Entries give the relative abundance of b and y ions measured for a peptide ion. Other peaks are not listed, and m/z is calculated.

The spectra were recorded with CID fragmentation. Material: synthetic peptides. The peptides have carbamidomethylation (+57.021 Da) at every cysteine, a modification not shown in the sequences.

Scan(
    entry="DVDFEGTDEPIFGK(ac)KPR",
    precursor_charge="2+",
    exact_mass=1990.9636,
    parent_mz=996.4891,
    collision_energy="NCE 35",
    ms2=[(330.130,6,"b3"),(400.267,10,"y3"),(477.198,4,"b4"),(492.803,4,"y8++"),(557.324,4,"y9++"),(570.372,5,"y4"),(606.241,9,"b5"),(614.838,1,"y10++"),(627.394,31,"y5"),(663.262,4,"b6"),(665.362,7,"y11++"),(693.872,40,"y12++"),(758.394,10,"y13++"),(764.310,6,"b7"),(774.462,43,"y6"),(831.928,95,"y14++"),(860.907,10,"b15++"),(879.337,13,"b8"),(887.546,4,"y7"),(889.441,28,"y15++"),(909.433,3,"b16++"),(938.976,47,"y16++"),(984.599,100,"y8"),(1008.379,5,"b9"),(1113.641,72,"y9"),(1218.516,4,"b11"),(1228.668,23,"y10"),(1329.716,12,"y11"),(1365.584,4,"b12"),(1386.738,30,"y12"),(1422.606,1,"b13"),(1515.780,8,"y13"),(1592.712,5,"b14"),(1720.807,2,"b15")]
)

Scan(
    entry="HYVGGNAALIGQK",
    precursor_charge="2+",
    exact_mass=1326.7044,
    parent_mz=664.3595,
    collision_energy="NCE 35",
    ms2=[(275.171,2,"y2"),(301.130,37,"b2"),(332.193,8,"y3"),(385.683,3,"b8++"),(400.198,8,"b3"),(407.743,1,"y8++"),(442.225,1,"b9++"),(445.277,7,"y4"),(457.219,3,"b4"),(498.767,2,"b10++"),(514.241,3,"b5"),(527.277,2,"b11++"),(558.361,9,"y5"),(591.307,7,"b12++"),(595.830,6,"y12++"),(628.284,9,"b6"),(629.398,10,"y6"),(699.321,3,"b7"),(700.435,5,"y7"),(770.358,6,"b8"),(814.478,6,"y8"),(871.500,8,"y9"),(883.442,12,"b9"),(928.521,52,"y10"),(996.526,15,"b10"),(1027.589,100,"y11"),(1053.548,4,"b11"),(1181.606,8,"b12"),(1190.653,17,"y12")]
)

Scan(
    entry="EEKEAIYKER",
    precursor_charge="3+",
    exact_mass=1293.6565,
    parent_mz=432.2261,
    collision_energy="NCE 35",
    ms2=[(175.119,23,"y1"),(216.632,10,"y3++"),(258.619,3,"b4++"),(259.092,4,"b2"),(294.137,1,"b5++"),(298.164,51,"y4++"),(304.162,24,"y2"),(350.679,6,"b6++"),(354.706,6,"y5++"),(387.187,5,"b3"),(390.224,100,"y6++"),(432.257,9,"y3"),(454.745,25,"y7++"),(496.258,3,"b8++"),(516.230,4,"b4"),(518.793,46,"y8++"),(560.780,7,"b9++"),(583.314,12,"y9++"),(587.267,3,"b5"),(595.320,40,"y4"),(700.351,3,"b6"),(708.404,2,"y5")]
)

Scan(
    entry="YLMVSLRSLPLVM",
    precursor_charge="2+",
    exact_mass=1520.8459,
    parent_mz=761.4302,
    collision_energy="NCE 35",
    ms2=[(249.127,7,"y2"),(277.155,4,"b2"),(408.195,4,"b3"),(459.264,48,"y4"),(475.760,3,"b8++"),(507.264,4,"b4"),(557.836,2,"y10++"),(572.348,10,"y5"),(580.828,7,"b10++"),(594.296,6,"b5"),(623.357,12,"y11++"),(637.370,23,"b11++"),(659.380,2,"y6"),(679.899,3,"y12++"),(686.905,59,"b12++"),(707.380,6,"b6"),(815.481,15,"y7"),(863.481,9,"b7"),(928.565,11,"y8"),(950.513,4,"b8"),(1015.597,15,"y9"),(1063.597,100,"b9"),(1114.665,7,"y10"),(1160.650,1,"b10"),(1245.706,6,"y11"),(1273.734,16,"b11"),(1372.802,3,"b12")]
)

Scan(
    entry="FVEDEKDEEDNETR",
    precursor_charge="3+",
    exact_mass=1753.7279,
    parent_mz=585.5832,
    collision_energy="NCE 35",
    ms2=[(247.144,9,"b2"),(276.167,2,"y2"),(376.187,2,"b3"),(519.252,3,"y4"),(561.235,1,"b9++"),(568.247,2,"y9++"),(632.768,6,"y10++"),(634.279,3,"y5"),(690.281,12,"y11++"),(740.292,1,"b12++"),(754.803,100,"y12++"),(804.337,6,"y13++")]
)

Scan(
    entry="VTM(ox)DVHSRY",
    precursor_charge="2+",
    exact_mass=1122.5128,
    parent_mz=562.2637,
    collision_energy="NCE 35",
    ms2=[(201.123,2,"b2"),(338.182,23,"y2"),(425.214,53,"y3"),(462.206,79,"y7++"),(463.186,55,"b4"),(471.727,23,"b8++"),(512.729,100,"y8++"),(661.342,21,"y5"),(699.313,23,"b6"),(776.369,34,"y6"),(786.345,4,"b7"),(923.404,21,"y7"),(942.446,2,"b8")]
)

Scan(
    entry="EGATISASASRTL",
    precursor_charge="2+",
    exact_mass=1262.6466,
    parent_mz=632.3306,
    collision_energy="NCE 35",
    ms2=[(233.150,6,"y2"),(258.108,3,"b3"),(359.156,5,"b4"),(389.251,10,"y3"),(453.256,3,"y9++"),(472.240,10,"b5"),(476.283,21,"y4"),(503.780,7,"y10++"),(516.259,8,"b11++"),(539.299,6,"y11++"),(547.320,25,"y5"),(559.272,11,"b6"),(566.783,29,"b12++"),(567.809,24,"y12++"),(705.389,44,"y7"),(717.341,3,"b8"),(788.378,3,"b9"),(792.421,100,"y8"),(875.411,3,"b10"),(905.505,17,"y9"),(1006.553,8,"y10"),(1031.512,11,"b11")]
)

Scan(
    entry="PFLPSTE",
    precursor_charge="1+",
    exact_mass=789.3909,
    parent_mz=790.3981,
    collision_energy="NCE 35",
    ms2=[(245.128,2,"b2"),(249.108,5,"y2"),(336.140,1,"y3"),(358.213,8,"b3"),(433.193,100,"y4"),(455.265,6,"b4"),(542.297,4,"b5"),(546.277,25,"y5"),(643.345,17,"b6"),(693.345,1,"y6")]
)

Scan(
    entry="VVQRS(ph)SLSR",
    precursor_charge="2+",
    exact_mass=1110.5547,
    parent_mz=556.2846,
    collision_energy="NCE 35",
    ms2=[(175.119,38,"y1"),(199.144,9,"b2"),(231.637,3,"y4++"),(242.156,1,"b4++"),(262.151,40,"y2"),(315.136,5,"y5++"),(325.655,2,"b5++"),(327.203,12,"b3"),(369.171,10,"b6++"),(375.235,26,"y3"),(393.187,13,"y6++"),(425.713,4,"b7++"),(457.216,19,"y7++"),(462.267,100,"y4"),(469.229,13,"b8++"),(483.304,41,"b4"),(629.265,18,"y5"),(650.302,22,"b5"),(737.334,7,"b6"),(785.367,11,"y6"),(850.418,28,"b7"),(913.425,7,"y7"),(937.450,40,"b8")]
)

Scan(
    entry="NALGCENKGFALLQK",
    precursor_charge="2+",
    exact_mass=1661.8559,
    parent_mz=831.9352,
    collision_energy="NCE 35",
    ms2=[(275.171,9,"y2"),(299.171,12,"b3"),(356.193,3,"b4"),(388.255,23,"y3"),(472.716,1,"b9++"),(501.340,17,"y4"),(516.224,3,"b5"),(546.251,5,"b10++"),(572.377,23,"y5"),(574.327,5,"y10++"),(581.769,13,"b11++"),(638.311,14,"b12++"),(645.266,10,"b6"),(654.342,12,"y11++"),(682.853,57,"y12++"),(694.853,10,"b13++"),(719.445,8,"y6"),(739.395,100,"y13++"),(758.882,8,"b14++"),(759.309,10,"b7"),(774.914,25,"y14++"),(776.466,52,"y7"),(887.404,9,"b8"),(904.561,14,"y8"),(944.425,7,"b9"),(1018.604,26,"y9"),(1091.494,25,"b10"),(1147.647,16,"y10"),(1162.531,24,"b11"),(1275.615,34,"b12"),(1307.678,10,"y11"),(1364.699,43,"y12"),(1388.699,35,"b13"),(1477.783,6,"y13"),(1516.758,9,"b14")]
)